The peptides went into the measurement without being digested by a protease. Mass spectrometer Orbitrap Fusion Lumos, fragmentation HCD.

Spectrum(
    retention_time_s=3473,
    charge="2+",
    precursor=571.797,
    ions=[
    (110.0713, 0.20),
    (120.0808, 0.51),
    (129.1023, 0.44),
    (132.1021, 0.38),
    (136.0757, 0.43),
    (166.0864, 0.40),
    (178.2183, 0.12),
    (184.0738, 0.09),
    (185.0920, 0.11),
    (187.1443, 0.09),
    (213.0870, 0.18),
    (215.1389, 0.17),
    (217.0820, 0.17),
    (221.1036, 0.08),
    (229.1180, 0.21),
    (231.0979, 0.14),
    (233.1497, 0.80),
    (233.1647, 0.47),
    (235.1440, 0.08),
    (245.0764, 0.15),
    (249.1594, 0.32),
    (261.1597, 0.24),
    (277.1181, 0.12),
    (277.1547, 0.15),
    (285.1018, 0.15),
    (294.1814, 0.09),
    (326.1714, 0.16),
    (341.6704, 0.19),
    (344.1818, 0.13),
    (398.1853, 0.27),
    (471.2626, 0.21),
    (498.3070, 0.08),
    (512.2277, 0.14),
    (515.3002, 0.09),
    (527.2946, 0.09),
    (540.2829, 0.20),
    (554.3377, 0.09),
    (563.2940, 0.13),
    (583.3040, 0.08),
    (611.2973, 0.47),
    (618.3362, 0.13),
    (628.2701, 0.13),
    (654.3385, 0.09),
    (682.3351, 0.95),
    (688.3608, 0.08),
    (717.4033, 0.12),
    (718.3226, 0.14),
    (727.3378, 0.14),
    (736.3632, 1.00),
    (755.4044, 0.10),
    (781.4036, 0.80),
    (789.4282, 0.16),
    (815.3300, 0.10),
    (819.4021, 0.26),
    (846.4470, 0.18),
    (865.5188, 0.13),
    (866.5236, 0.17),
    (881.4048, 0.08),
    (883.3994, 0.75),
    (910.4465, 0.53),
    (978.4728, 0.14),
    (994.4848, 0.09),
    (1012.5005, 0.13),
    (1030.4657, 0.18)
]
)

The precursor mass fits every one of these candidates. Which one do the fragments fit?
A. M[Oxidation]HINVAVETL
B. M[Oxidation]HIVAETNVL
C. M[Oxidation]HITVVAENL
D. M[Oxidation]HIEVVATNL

A - M[Oxidation]HINVAVETL. In terms of matched b and y ions, the counts are 10 for A, 3 for B, 3 for C and 3 for D.

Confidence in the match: 0.99
Ions assigned: 110.0713 [immonium H], 132.1021 [y1], 215.1389 [y2-H2O], 221.1036 [b2-CH4SO], 233.1497 [y2], 285.1018 [b2], 341.6704 [b6++], 344.1818 [y3-H2O], 398.1853 [b3], 512.2277 [b4], 583.3040 [a5], 611.2973 [b5], 618.3362 [b6-CH4SO], 654.3385 [a6], 682.3351 [b6], 717.4033 [b7-CH4SO], 781.4036 [b7], 846.4470 [b8-CH4SO], 910.4465 [b8]